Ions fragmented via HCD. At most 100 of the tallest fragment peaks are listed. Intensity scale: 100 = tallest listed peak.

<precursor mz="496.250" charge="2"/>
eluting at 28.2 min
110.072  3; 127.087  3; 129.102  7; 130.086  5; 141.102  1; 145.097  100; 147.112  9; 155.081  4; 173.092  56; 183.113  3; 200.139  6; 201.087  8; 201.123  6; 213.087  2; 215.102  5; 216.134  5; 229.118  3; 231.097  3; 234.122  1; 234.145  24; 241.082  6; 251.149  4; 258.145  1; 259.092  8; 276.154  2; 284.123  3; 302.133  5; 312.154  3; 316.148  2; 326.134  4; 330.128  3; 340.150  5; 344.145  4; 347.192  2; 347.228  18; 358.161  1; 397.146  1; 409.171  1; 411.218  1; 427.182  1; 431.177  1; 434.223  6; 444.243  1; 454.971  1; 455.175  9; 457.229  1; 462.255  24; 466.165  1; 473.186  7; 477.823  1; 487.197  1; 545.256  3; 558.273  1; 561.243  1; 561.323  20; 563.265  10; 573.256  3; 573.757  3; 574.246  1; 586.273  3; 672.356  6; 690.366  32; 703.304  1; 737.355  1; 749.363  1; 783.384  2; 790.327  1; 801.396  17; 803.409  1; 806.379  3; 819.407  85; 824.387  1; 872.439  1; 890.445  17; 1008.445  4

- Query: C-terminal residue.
  Lysine, i.e. K.

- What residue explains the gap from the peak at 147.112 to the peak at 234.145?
  The gap amounts to 87.033; the matching residue is serine (S) at residue mass 87.032.

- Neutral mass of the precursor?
  990.485 Da, obtained as 2 × (m/z − 1.00728).

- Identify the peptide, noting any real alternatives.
  TAEEVDLSK (prob. 0.99)

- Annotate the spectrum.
  129.102: y1-H2O, 130.086: y1-NH3, 145.097: a2, 147.112: y1, 155.081: b2-H2O, 173.092: b2, 183.113: int(LS-H2O), 201.087: int(AE), 201.123: int(LS), 215.102: int(VD), 216.134: y2-H2O, 229.118: int(EV), 231.097: int(EE-CO), 234.145: y2, 241.082: int(EE-H2O), 259.092: int(EE), 284.123: b3-H2O, 302.133: b3, 316.148: int(DLS), 326.134: int(EVD-H2O), 330.128: int(AEE), 340.150: int(EEV-H2O), 344.145: int(EVD), 347.228: y3, 358.161: int(EEV), 431.177: b4, 444.243: y4-H2O, 457.229: int(EVDL), 462.255: y4, 473.186: int(EEVD), 561.323: y5, 672.356: y6-H2O, 690.366: y6, 801.396: y7-H2O, 819.407: y7, 872.439: y8-H2O, 890.445: y8

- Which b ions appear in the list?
  b2, b3 and b4.

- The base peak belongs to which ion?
  The ion observed at m/z 145.097 is a2. It represents the first 2 residues (TA), charge 1+, minus CO.

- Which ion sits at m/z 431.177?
  Assignment for m/z 431.177: b4, i.e. the first 4 residues (TAEE), charge 1+.